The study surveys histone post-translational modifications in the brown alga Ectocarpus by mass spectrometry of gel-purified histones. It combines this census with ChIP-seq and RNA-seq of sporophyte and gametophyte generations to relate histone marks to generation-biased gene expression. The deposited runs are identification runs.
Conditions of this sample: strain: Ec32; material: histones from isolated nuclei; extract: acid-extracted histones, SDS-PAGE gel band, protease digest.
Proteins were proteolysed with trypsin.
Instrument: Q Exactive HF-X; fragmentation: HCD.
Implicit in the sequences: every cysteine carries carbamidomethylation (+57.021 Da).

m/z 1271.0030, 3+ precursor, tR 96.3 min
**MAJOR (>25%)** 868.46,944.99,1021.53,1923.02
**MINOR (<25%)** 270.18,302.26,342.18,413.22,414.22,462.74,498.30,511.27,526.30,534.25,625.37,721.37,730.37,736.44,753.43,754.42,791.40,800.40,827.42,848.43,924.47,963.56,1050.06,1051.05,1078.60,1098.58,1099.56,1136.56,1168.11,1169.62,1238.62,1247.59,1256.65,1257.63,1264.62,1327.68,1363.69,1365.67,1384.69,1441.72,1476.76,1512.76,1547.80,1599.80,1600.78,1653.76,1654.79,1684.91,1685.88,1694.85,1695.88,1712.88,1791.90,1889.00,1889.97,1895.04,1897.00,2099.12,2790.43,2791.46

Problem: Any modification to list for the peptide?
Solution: No.

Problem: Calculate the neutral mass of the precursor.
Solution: Subtract 1.00728 from the m/z and multiply the result by 3: 3809.987 Da.

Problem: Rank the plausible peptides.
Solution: GLVLDEDRSLASAGGASLPLPPFAIVQDPPPPVTEER
Confidence: very strong, 99%

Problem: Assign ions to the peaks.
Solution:
534.25  y4
730.37  y6
827.42  y7
414.22  y7++
924.47  y8
462.74  y8++
1021.53  y9
511.27  y9++
1136.56  y10
1264.62  y11
1363.69  y12
1476.76  y13
1547.80  y14
1694.85  y15
1791.90  y16
1889.00  y17
944.99  y17++
2099.12  y19
1050.06  y19++
270.18  b3
1098.58  b10
1169.62  b11
1256.65  b12
1327.68  b13
1384.69  b14
1441.72  b15
721.37  b15++
1512.76  b16
1599.80  b17
800.40  b17++
1712.88  b18
1923.02  b20
1168.11  b24++
2790.43  b28
1247.59  y11-NH3
1238.62  b12-H2O
791.40  b17-H2O++
1695.88  b18-NH3
848.43  b18-NH3++
342.18  PPF internal
413.22  PPFA internal
526.30  PPFAI internal
625.37  PPFAIV internal